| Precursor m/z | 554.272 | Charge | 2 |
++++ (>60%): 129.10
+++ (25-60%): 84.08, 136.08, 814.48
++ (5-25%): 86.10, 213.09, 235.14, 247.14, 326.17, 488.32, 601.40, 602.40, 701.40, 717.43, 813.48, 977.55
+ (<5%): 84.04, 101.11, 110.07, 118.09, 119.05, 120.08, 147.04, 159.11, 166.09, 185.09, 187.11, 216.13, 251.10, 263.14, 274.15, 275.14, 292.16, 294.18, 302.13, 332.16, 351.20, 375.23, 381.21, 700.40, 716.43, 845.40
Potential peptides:
- VYSVDYSKF (95%)
PTMs: none
Formula: C53H74N10O16
Monoisotopic mass: 1106.5284 Da
Bonds covered: 4 of 8
Protein: ATP-sensitive inward rectifier potassium channel 8 (KCNJ8, Q15842)
Location: 334-342
Organism: Homo sapiens
Residues the ladder does not order: V1-Y2, S3-Y6
Ion assignments:
- 84.08: Imm-K-NH3
- 101.11: Imm-K
- 120.08: Imm-F
- 136.08: Imm-Y
- 166.09: y1
- 235.14: a2
- 263.14: b2
- 294.18: y2
- 332.16: b3-H2O
- 381.21: y3
- 845.40: y7
Further peaks fit a co-eluting peptide: KYPDIISRI, 2+, precursor 552.82. Ions: b2 292.16, y3 375.23, y4 488.32, y5 601.40, y6 716.43, y7 813.48

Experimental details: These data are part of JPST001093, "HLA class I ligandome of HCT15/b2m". Taxon: Homo sapiens. Which protease was used? None; the peptides were measured undigested. Note that the instrument was Q Exactive.